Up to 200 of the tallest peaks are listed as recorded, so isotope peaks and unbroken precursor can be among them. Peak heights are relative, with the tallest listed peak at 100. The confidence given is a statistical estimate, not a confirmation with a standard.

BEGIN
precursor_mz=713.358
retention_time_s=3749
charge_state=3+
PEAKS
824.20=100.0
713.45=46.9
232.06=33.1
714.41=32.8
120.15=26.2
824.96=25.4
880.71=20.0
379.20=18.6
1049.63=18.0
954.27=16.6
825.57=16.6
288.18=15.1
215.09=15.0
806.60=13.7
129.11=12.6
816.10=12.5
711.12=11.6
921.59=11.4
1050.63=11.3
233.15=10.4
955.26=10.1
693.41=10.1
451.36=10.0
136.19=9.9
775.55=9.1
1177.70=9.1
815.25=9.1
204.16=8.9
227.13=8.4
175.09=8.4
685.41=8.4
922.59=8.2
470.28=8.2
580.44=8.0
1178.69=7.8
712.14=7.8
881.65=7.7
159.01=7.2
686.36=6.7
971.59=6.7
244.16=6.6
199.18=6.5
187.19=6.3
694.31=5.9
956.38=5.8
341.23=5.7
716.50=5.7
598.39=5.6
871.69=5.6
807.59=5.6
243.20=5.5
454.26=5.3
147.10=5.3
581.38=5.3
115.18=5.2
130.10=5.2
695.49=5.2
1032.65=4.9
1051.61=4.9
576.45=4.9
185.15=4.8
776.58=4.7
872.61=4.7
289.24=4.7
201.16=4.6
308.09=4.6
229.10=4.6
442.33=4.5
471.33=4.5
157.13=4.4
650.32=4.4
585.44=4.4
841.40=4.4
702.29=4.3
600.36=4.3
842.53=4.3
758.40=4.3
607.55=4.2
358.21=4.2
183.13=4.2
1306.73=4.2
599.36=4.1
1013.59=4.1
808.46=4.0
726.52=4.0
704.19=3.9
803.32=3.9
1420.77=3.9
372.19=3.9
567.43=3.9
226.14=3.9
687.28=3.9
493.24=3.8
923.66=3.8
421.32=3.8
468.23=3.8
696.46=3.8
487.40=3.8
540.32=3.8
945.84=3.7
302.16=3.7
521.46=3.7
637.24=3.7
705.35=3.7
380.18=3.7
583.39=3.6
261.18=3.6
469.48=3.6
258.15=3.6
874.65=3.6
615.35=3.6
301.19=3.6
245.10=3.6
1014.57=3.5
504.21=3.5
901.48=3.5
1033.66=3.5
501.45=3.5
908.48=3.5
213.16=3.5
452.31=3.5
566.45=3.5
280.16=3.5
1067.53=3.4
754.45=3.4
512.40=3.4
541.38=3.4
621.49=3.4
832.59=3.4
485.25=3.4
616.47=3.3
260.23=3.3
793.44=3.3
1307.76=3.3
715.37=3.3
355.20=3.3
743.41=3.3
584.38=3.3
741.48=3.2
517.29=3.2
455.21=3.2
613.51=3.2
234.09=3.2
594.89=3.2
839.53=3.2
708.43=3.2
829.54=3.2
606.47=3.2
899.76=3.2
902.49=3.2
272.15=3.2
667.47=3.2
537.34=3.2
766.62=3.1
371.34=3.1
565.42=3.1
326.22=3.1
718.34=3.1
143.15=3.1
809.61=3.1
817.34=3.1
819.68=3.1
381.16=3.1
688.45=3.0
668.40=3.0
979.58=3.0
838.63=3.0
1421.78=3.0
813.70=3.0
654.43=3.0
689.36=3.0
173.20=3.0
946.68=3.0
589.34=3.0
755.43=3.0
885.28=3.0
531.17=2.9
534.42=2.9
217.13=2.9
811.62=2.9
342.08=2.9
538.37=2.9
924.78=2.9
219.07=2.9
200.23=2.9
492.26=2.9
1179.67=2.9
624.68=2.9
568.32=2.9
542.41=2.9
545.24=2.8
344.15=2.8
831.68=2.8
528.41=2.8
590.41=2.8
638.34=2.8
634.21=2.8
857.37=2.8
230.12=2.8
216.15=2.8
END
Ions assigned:
y1 175.09
y2 288.18
y3 451.36
y5 693.41
y6 806.60
y7 921.59
y8 1049.63
y9 1177.70
y10 1306.73
y11 1420.77
y11++ 711.12
y12++ 775.55
y13++ 824.20
y14++ 880.71
y15++ 954.27
b2 232.06
b3 379.20
b4 492.26
b6 718.34
b2-NH3 215.09
a2 204.16
imm F 120.15
imm Y 136.19
b3 isotope 380.18
y3 isotope 452.31
y5 isotope 694.31
y6 isotope 807.59
y7 isotope 922.59
y8 isotope 1050.63
y9 isotope 1178.69
y10 isotope 1307.76
y11 isotope 1421.78
Leading candidate: AC(+57.02)FLPENEKQDLLEYLR (0.99)
Modifications: carbamidomethylation on C2
Theoretical neutral mass: 2137.0514 Da
Protein: Adenosine deaminase (A0A913XGH6)
Taxon: Exaiptasia diaphana
Precursor neutral mass: 2137.052 Da

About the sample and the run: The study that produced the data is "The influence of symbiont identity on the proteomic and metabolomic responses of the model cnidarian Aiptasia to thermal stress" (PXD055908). The sample was sourced from Exaiptasia diaphana. Conditions of this sample: material: host tissue fraction (symbionts removed). The digesting enzyme was trypsin. Instrument: Orbitrap Fusion Lumos; fragmentation: HCD. Expect fragment mass errors of up to 0.5 m/z.